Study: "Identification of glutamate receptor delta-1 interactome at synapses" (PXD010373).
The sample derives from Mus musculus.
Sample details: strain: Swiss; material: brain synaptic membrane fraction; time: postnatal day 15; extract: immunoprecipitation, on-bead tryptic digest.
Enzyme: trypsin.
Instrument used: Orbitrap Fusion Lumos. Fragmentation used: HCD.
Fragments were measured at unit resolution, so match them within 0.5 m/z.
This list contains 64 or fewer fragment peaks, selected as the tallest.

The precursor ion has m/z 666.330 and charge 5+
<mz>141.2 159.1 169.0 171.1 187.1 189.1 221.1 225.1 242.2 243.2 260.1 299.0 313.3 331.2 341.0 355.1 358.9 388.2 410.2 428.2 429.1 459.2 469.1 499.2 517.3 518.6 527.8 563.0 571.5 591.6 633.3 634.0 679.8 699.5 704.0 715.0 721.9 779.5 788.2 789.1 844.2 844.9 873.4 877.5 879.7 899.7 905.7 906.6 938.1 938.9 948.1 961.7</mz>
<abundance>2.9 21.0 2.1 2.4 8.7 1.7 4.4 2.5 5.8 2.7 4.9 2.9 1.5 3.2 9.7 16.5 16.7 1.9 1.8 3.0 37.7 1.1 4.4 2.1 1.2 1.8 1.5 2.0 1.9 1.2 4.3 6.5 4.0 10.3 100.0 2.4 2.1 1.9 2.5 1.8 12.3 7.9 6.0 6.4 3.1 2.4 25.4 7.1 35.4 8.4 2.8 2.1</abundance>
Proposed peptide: SVTSAAPPSPATTHQHSLEEPSNGIRESAPSGK - 90%
Modified residues: none
Molecular formula: C139H223N43O52
Theoretical neutral mass: 3326.6127 Da
Share of listed intensity explained: 28%
Backbone bonds with an ion: 6 of 32
Source protein: A-kinase anchor protein 5 (Akap5, D3YVF0)
Location: 254-286
Protein's organism: Mus musculus
Observed mass: 3326.614 Da
Marked peaks: 879.7 (y17++); 948.1 (y18++ +H); 844.2 (y24+++); 905.7 (y26+++ +PS); 938.1 (y27+++ +P); 187.1 (b2 +SV); 169.0 (b2-H2O); 428.2 (b5-H2O); 499.2 (b6-H2O); 159.1 (a2); 260.1 (a3)